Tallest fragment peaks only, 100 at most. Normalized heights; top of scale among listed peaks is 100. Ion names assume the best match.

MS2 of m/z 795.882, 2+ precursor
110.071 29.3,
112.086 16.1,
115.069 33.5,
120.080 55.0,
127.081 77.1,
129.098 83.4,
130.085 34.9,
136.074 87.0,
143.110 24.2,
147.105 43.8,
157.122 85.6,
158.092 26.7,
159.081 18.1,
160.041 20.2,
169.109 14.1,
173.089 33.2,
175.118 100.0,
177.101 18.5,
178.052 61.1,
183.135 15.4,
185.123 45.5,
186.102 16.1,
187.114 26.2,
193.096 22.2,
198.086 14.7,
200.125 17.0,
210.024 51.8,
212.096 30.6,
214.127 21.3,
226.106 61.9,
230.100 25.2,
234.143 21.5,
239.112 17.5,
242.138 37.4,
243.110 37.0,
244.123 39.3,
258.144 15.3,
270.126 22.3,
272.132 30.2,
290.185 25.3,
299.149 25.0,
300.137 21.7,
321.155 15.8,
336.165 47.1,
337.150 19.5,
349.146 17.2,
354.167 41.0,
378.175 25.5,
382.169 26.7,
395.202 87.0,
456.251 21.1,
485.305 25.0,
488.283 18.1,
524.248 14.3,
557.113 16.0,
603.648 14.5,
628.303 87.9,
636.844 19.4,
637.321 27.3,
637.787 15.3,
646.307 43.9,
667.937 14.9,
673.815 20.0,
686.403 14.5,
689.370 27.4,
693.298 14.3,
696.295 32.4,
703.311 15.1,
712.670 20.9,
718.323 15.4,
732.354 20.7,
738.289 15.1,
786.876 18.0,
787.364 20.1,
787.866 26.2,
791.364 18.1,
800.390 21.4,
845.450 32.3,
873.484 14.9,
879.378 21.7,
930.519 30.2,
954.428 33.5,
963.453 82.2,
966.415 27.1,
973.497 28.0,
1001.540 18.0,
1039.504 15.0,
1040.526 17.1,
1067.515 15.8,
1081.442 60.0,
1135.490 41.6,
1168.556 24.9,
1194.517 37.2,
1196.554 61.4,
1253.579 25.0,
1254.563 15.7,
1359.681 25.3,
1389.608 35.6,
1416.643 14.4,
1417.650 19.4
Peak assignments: 112.086 is immonium R-NH3, 136.074 is immonium Y, 158.092 is y1-NH3, 175.118 is y1, 321.155 is y2-NH3, 378.175 is y3-NH3, 395.202 is y3, 456.251 is b4, 524.248 is y4, 628.303 is b6, 637.321 is y5, 637.787 is y10-NH3²⁺, 646.307 is y10²⁺, 786.876 is precursor-H2O²⁺, 787.364 is precursor-NH3²⁺, 787.866 is precursor-NH3²⁺ M+1, 791.364 is b7, 800.390 is y6, 954.428 is b8, 963.453 is y7, 1067.515 is b9, 1135.490 is y9, 1168.556 is a10, 1196.554 is b10, 1253.579 is b11, 1389.608 is y11-NH3, 1416.643 is b12, 1417.650 is b12 M+1
Putative IDs:
#1 AIDRGDYYLEGYR [firm]
Mods: none
Formula: C71H103N19O23
Calculated monoisotopic mass: 1589.7474 Da
Bonds covered: 9 of 12
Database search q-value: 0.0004
Taxon: Mus musculus
Observed mass: 1589.749 Da

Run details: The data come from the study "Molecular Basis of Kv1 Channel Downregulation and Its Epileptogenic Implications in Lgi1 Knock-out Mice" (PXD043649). Organism: Mus musculus. Sample conditions: extract: anti-Kv1.2 immunoprecipitate (CHAPS-solubilised). Proteolysis was carried out with trypsin. What were the spectra measured on? Q Exactive.